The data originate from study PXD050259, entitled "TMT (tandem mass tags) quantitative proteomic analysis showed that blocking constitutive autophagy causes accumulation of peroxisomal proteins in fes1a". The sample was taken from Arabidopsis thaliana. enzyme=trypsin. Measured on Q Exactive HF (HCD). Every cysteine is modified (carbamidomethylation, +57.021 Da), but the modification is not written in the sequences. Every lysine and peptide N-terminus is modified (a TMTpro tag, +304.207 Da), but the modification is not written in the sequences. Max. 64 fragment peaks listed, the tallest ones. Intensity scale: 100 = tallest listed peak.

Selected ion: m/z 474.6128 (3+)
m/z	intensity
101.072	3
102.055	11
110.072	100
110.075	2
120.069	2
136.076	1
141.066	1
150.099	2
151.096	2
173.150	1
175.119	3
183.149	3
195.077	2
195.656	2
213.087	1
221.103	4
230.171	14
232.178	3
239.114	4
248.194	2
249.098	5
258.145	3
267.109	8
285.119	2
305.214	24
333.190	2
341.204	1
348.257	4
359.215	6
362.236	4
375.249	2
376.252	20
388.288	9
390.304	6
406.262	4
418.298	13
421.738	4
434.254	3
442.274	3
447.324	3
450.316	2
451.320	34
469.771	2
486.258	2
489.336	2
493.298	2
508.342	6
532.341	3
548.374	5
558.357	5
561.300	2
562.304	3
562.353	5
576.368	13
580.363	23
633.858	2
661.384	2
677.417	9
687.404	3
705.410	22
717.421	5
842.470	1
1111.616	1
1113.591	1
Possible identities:
1) IGTEHEK | 0.98
Chemical formula: C50[13C]14H106N12[15N]4O19; Theoretical neutral mass: 1420.8171 Da; Matched intensity: 70%; Backbone bonds with an ion: 5 of 6; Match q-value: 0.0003; Measured neutral mass: 1420.817 Da
What each peak is:
mz,ion
102.055,imm E
110.072,imm H
239.114,internal EH-CO
249.098,internal EH-H2O
267.109,internal EH
305.214,tag ion
359.215,y3++
390.304,a1
418.298,b1
421.738,b5++
447.324,a2
451.320,y1
486.258,b6++
548.374,a3
558.357,b3-H2O
562.353,y2-H2O
576.368,b3
580.363,y2
677.417,a4
687.404,b4-H2O
705.410,b4
717.421,y3
842.470,b5